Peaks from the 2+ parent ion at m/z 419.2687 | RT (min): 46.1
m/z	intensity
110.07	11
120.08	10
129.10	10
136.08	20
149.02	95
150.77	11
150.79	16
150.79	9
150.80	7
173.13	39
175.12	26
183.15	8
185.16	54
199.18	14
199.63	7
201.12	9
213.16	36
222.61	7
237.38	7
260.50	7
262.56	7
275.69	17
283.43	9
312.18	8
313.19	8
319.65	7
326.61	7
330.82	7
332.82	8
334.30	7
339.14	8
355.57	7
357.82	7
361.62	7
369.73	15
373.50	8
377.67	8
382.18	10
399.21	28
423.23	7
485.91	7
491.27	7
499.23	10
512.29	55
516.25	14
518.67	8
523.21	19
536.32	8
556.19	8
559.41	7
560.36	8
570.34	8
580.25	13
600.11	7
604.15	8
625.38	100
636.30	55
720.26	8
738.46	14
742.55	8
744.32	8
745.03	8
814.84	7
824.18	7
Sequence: VLLLSHR
Certainty: secure, 99%
PTMs: none
Formula: C38H68N12O9
Theoretical neutral mass: 836.5232 Da
Matched intensity: 37%
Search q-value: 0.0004
Organism: Chlamydomonas reinhardtii
Residues the ladder does not order: none
Fragment annotation:
Imm-H: 110.07
y1: 175.12
a2: 185.16
b2: 213.16
y2: 312.18
y5(2+): 313.19
y6(2+): 369.73
y3-17: 382.18
y3: 399.21
y4: 512.29
y5: 625.38
y6: 738.46

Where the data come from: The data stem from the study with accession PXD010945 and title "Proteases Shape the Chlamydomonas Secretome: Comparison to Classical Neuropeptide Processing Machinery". Species of origin: Chlamydomonas reinhardtii. Experimental condition: material: soluble secretome of mating gametes; extract: SDS-PAGE gel slice, tryptic digest. enzyme=trypsin. Note that the instrument was Orbitrap Fusion.